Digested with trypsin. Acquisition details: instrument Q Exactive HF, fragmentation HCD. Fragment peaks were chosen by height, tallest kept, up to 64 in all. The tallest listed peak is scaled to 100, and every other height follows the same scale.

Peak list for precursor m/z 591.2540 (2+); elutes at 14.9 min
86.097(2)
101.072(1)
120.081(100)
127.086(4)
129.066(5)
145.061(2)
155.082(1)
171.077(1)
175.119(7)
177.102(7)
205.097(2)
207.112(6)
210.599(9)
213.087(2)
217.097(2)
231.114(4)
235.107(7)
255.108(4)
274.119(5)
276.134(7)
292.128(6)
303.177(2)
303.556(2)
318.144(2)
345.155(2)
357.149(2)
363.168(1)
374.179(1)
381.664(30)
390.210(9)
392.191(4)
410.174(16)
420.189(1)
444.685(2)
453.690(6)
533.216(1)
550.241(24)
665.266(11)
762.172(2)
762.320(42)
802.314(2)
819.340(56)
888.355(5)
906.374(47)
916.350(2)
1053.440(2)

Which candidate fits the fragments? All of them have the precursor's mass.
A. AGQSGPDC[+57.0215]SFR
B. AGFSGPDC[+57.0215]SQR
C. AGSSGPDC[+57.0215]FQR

Answer: B

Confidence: 99%
Identified fragments: 101.072 a2+; 120.081 immonium F; 127.086 int(GP-CO); 129.066 b2+; 145.061 int(SG); 155.082 int(GP); 175.119 y1+; 177.102 int(GF-CO); 205.097 int(GF); 207.112 int(FS-CO); 213.087 int(PD); 217.097 int(FS-H2O); 235.107 int(FS); 274.119 int(GFS-H2O); 276.134 b3+; 292.128 int(GFS); 303.177 y2+; 345.155 b4-H2O+; 363.168 b4+; 381.664 y6++; 390.210 y3+; 392.191 a5+; 410.174 y7++; 420.189 b5+; 444.685 y8-H2O++; 453.690 y8++; 533.216 y4-NH3+; 550.241 y4+; 665.266 y5+; 762.320 y6+; 802.314 y7-NH3+; 819.340 y7+; 888.355 y8-H2O+; 906.374 y8+; 1053.440 y9+